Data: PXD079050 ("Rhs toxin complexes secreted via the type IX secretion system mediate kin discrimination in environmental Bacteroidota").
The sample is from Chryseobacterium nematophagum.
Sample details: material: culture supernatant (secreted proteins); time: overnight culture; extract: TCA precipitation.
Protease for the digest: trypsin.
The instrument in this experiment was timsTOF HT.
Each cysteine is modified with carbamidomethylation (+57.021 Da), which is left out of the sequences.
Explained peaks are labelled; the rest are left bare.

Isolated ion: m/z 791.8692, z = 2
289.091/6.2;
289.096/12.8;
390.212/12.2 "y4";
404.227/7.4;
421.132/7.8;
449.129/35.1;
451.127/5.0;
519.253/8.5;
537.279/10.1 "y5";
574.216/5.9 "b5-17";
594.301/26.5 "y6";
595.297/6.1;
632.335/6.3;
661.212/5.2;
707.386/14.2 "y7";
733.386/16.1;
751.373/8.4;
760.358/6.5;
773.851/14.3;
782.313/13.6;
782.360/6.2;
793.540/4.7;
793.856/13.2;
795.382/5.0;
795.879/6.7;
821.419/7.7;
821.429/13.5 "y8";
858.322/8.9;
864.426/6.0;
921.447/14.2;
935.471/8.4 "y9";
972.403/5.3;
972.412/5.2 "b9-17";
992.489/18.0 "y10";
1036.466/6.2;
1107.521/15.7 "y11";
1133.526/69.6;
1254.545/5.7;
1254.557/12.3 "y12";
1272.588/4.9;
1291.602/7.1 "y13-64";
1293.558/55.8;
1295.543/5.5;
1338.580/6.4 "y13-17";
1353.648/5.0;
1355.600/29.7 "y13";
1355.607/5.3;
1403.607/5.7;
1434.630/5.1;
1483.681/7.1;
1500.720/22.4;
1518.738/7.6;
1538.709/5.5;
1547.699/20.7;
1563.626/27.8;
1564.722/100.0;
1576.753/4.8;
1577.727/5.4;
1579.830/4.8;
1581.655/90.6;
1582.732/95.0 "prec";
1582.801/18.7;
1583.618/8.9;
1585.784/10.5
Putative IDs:
1. QVTM(+15.99)DGNNLGFTGGR, probability 99%
PTMs: oxidation on M4
Error: +2.1 ppm
Explained intensity: 27%
Backbone bonds with an ion: 10 of 14
Precursor neutral mass: 1581.724 Da
Residues the ladder does not order: Q1-V2, T12-R15